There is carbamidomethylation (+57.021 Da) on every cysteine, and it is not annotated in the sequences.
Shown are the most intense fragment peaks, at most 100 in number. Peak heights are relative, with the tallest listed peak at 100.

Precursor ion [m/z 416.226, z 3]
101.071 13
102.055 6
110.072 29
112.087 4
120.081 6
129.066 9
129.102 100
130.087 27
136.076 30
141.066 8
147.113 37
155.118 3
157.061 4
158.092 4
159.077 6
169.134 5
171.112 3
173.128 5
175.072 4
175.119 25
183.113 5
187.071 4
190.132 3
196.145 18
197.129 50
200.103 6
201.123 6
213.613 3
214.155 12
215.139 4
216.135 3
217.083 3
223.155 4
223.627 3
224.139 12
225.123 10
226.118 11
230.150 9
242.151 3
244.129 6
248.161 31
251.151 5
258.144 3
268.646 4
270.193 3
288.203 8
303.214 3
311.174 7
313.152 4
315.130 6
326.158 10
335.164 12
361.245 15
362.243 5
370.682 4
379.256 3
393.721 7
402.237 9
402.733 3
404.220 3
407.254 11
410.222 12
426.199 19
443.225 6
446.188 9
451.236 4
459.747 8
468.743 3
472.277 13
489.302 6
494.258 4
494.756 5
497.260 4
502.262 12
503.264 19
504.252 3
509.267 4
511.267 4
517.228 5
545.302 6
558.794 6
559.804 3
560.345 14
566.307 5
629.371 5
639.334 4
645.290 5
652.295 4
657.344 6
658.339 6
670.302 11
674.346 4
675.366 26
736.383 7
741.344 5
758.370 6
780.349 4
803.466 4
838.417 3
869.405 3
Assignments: 101.07 (a1); 129.10 (y1-H2O); 130.09 (y1-NH3); 147.11 (y1); 159.08 (int(DA-CO)); 173.13 (int(LS-CO)); 183.11 (int(LS-H2O)); 187.07 (int(DA)); 197.13 (int(LT-H2O)); 200.10 (int(AQ)); 201.12 (int(LS)); 214.16 (a2); 215.14 (int(LT)); 216.14 (int(DK-CO)); 224.14 (b2-H2O); 225.12 (b2-NH3); 230.15 (y2-H2O); 242.15 (b2); 244.13 (int(DK)); 248.16 (y2); 311.17 (b3-H2O); 315.13 (int(DAQ)); 335.16 (b6-H2O²⁺); 361.25 (y3); 370.68 (b7-H2O²⁺); 393.72 (y7-NH3²⁺); 402.24 (y7²⁺); 410.22 (prec-H2O³⁺); 426.20 (b4-H2O); 443.23 (int(KDAQ)); 446.19 (int(SDKD)); 451.24 (y8-NH3²⁺); 459.75 (y8²⁺); 472.28 (y4-NH3); 489.30 (y4); 494.26 (y9-H2O²⁺); 494.76 (y9-NH3²⁺); 503.26 (y9²⁺); 559.80 (y10²⁺); 560.35 (y5); 658.34 (y6-NH3); 670.30 (b6-NH3); 675.37 (y6); 741.34 (b7-NH3); 758.37 (b7); 803.47 (y7); 869.41 (b8-NH3)
Plausible peptides: {"QLSDKDAQLTK": "99%"}
Mods: none | Elemental formula: C52H91N15O20 | Theoretical neutral mass: 1245.6565 Da | Matched intensity: 63% | Bond coverage: 10 of 10 | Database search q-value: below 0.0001 | From protein: Uncharacterized protein (DPMN_088340, A0A9D4QX75) | Position in protein: 565-575 | Observed mass: 1245.656 Da | Residues whose order the peaks leave open: none

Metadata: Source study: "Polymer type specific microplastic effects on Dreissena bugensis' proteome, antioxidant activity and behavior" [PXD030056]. Sample origin: Dreissena rostriformis bugensis. Peptides were produced with trypsin as the protease. Measurements were performed with Q Exactive HF-X as the instrument.